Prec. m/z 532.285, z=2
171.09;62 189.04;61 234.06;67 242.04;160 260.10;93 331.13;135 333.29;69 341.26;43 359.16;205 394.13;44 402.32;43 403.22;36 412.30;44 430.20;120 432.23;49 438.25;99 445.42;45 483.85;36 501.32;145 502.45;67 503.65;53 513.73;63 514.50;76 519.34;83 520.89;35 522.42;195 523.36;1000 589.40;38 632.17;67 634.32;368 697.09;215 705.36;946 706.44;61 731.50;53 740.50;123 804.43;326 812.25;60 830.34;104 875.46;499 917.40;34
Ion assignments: 234.06 -> y2, 333.29 -> y3, 432.23 -> y4, 519.34 -> y5, 634.32 -> y6, 705.36 -> y7, 804.43 -> y8, 875.46 -> y9, 438.25 -> y9(2+), 189.04 -> b2, 260.10 -> b3, 359.16 -> b4, 430.20 -> b5, 632.17 -> b7, 830.34 -> b9, 917.40 -> b10, 501.32 -> y5-H2O, 171.09 -> b2-H2O, 242.04 -> b3-H2O, 341.26 -> b4-H2O, 412.30 -> b5-H2O, 331.13 -> a4, 523.36 -> precursor-H2O(2+), 706.44 -> y7 13C
Matches: {"STAVADSVVSK": "firm, 99%"}
Monoisotopic mass: 1062.5557 Da
Matched intensity: 80%
Cleavages seen: 9 of 10
From protein: Sieve element occlusion (KIW84_063245, A0A9D4W9K0)
Residues: 81-91
Species: Pisum sativum
Order taken from the database: S1-T2

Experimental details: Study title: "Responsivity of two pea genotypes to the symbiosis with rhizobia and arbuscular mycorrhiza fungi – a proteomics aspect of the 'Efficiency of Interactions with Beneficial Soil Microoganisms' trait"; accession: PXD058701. The sample was obtained from Lathyrus oleraceus. The sample: strain: k-3358 (low responsive); material: root; treatment: non-inoculated control; time: 4 weeks growth; medium: non-sterile soil. Protease: trypsin. The instrument in this experiment was LTQ Orbitrap; ions were fragmented by CID. Fragment m/z values are accurate only to about 0.5.